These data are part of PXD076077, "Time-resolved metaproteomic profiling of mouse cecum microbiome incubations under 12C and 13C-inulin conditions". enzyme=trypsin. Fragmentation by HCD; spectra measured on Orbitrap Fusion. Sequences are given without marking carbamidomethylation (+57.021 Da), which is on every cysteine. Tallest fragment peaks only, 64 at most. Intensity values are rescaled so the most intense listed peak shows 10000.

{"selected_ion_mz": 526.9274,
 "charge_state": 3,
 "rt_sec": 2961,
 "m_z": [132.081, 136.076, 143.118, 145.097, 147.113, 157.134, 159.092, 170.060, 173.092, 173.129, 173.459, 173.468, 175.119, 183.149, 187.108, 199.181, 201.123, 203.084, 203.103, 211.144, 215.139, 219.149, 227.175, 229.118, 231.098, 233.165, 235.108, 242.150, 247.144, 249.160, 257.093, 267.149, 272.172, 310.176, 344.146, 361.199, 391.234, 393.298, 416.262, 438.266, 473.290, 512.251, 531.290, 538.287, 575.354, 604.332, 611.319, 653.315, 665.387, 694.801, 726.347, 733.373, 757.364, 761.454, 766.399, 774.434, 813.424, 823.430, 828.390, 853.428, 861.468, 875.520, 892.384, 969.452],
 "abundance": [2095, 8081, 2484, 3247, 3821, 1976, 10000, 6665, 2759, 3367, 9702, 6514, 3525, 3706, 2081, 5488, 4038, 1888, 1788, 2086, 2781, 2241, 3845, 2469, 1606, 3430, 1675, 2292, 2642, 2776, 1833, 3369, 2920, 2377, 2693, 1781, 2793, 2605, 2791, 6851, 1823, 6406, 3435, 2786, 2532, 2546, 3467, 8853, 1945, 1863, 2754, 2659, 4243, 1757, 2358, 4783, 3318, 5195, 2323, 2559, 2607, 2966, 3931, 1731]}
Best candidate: KGYYVDSLDDLYK - almost certain
Intensity explained: 20%; Bond coverage: 8 of 12; Observed mass: 1577.760 Da
Identified fragments: 136.076 -> imm Y | 147.113 -> y1 | 310.176 -> y2 | 512.251 -> b4 | 538.287 -> y4 | 611.319 -> b5 | 653.315 -> y5 | 726.347 -> b6 | 766.399 -> y6 | 853.428 -> y7